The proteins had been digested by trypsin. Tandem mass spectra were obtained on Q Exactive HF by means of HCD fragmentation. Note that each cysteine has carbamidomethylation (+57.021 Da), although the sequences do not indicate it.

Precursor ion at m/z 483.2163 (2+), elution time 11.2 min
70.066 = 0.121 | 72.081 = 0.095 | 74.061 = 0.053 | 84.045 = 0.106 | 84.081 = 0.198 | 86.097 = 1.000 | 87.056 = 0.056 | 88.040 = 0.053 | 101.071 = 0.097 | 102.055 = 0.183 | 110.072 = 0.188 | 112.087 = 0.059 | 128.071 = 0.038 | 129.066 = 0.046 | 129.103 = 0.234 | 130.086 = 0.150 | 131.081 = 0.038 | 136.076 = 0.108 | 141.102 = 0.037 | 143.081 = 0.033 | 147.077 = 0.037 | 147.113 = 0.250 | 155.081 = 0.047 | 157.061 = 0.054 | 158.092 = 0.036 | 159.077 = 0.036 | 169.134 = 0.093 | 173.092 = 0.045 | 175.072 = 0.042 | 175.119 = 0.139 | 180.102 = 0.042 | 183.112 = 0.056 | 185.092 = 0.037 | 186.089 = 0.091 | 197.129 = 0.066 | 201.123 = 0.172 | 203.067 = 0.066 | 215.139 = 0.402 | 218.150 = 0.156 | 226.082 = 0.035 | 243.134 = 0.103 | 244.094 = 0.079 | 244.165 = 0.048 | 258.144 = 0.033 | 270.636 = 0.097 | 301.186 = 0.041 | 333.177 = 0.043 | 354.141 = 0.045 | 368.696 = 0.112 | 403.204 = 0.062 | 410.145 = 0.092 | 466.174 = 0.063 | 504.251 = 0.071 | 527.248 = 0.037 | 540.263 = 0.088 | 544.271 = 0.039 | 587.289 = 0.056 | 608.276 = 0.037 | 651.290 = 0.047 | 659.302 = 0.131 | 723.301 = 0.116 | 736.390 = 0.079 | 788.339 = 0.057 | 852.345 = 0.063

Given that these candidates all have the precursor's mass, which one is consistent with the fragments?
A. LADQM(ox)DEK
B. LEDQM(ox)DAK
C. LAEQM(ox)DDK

B; LEDQM(ox)DAK. Series b and y, matched ions: 2 for A, 7 for B and 2 for C.

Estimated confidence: 99%
Peak labels: 84.045: E-H2O immonium; 84.081: K-NH3 immonium; 86.097: L/I immonium; 88.040: D immonium; 101.071: Q immonium; 102.055: E immonium; 129.103: y1-H2O; 130.086: y1-NH3; 147.113: y1; 201.123: y2-NH3; 215.139: a2; 218.150: y2; 243.134: b2; 333.177: y3; 544.271: y5-CH4SO; 608.276: y5; 659.302: y6-CH4SO; 723.301: y6; 788.339: y7-CH4SO; 852.345: y7